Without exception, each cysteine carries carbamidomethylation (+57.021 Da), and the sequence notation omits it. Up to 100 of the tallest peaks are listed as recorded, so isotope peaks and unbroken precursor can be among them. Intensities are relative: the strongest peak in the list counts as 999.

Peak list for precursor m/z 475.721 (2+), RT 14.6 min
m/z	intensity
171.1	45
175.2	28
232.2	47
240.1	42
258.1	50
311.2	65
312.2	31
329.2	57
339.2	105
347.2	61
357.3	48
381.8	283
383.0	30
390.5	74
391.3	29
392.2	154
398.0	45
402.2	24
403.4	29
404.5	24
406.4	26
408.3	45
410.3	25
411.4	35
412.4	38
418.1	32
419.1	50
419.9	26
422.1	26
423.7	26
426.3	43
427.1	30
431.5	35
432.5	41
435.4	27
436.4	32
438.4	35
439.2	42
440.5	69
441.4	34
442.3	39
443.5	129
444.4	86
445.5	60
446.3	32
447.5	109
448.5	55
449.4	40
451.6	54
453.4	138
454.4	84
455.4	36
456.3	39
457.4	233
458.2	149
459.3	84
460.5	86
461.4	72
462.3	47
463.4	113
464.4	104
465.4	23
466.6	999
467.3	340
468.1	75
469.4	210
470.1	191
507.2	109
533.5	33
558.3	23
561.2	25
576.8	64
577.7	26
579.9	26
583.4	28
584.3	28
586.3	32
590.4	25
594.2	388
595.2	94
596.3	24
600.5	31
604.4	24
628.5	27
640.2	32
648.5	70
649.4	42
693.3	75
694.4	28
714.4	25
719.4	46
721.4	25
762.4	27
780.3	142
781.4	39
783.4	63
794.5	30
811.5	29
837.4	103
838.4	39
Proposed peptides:
  IGSVSCDGR, 99%
Theoretical neutral mass: 949.4287 Da | Intensity explained: 38% | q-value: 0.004 | Measured neutral mass: 949.427 Da | Termini: one end was not made by the enzyme | Order taken from the database: none
Peak identities:
171.1,b2
175.2,y1
232.2,y2
240.1,b3-H2O
258.1,b3
339.2,b4-H2O
347.2,y3
357.3,b4
381.8,y7-H2O++
466.6,precursor-H2O++
507.2,y4
586.3,b6-H2O
594.2,y5
595.2,y5 isotope
604.4,b6
693.3,y6
694.4,y6 isotope
719.4,b7
762.4,y7-H2O
780.3,y7
781.4,y7 isotope
837.4,y8
838.4,y8 isotope

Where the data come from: Sample conditions: run type: standard; material: synthetic tryptic peptide pool. Tandem mass spectra were obtained on Orbitrap Fusion ETD by means of CID fragmentation. Fragment tolerance: 0.5 m/z. Origin: chemical peptide synthesis.